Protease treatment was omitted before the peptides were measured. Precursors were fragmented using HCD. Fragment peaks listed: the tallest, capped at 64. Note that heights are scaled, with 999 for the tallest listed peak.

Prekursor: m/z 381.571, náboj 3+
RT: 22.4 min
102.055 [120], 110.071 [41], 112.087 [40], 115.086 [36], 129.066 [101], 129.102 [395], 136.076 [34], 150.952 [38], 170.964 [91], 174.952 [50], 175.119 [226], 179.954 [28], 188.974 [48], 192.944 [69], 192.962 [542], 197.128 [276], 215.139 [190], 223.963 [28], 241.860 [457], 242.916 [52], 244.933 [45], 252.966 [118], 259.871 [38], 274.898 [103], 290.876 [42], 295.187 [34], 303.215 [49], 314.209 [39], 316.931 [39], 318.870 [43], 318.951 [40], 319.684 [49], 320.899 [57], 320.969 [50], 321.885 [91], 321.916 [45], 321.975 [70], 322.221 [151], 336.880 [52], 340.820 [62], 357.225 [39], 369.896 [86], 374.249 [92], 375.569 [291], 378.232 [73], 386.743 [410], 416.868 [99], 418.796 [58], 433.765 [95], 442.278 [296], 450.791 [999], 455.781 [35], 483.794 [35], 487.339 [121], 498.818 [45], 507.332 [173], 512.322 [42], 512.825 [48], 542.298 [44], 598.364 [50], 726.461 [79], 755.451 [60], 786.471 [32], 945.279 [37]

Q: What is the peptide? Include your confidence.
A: {"EIKERIAKR": "99%"}

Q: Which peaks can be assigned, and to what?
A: a1 = 102.06; imm. R-NH3 = 112.09; y1 = 175.12; a2 = 215.14; y2 = 303.22; b5-H2O++ = 319.68; y5++ = 322.22; y3-NH3 = 357.23; y3 = 374.25; parent-H2O+++ = 375.57; y6-NH3++ = 378.23; y6++ = 386.74; y7-NH3++ = 442.28; y7++ = 450.79; y4 = 487.34; y8-NH3++ = 498.82; y8++ = 507.33; y6-NH3 = 755.45